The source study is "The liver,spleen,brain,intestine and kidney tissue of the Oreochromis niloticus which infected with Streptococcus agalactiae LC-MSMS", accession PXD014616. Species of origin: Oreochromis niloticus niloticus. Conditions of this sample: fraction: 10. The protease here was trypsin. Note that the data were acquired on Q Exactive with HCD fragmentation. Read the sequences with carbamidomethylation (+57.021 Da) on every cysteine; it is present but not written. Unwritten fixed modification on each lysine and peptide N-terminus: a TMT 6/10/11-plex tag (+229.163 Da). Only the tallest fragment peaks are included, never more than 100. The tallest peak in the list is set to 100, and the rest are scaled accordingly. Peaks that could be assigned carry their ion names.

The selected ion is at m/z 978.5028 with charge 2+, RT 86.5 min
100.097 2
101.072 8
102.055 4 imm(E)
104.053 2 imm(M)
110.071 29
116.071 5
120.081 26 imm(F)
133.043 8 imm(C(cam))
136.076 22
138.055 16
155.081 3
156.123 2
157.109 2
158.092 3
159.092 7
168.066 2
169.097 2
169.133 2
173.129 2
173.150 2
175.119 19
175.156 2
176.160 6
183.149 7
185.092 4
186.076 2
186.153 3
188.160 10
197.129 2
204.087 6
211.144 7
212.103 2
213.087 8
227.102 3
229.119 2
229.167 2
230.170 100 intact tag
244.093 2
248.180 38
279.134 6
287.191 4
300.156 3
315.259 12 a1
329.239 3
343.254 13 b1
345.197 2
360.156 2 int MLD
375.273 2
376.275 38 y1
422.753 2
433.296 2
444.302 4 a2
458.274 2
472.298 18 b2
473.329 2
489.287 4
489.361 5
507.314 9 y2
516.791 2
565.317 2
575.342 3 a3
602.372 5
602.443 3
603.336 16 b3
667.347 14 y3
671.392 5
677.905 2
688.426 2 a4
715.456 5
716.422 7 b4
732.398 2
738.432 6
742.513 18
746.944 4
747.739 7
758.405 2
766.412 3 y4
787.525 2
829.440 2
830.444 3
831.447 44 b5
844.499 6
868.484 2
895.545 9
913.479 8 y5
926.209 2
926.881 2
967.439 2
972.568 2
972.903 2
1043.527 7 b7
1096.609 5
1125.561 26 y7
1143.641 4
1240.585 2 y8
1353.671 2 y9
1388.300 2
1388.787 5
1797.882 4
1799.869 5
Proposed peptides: {"LEMLDPDFVCMK": "99%"}
Modifications: only the fixed ones | Chemical formula: C81[13C]8H144N16[15N]2O24S3 | Monoisotopic mass: 1954.9972 Da | Precursor mass error: -3.1 ppm | Explained intensity: 49% | Bond coverage: 10 of 11 | Neutral mass: 1954.991 Da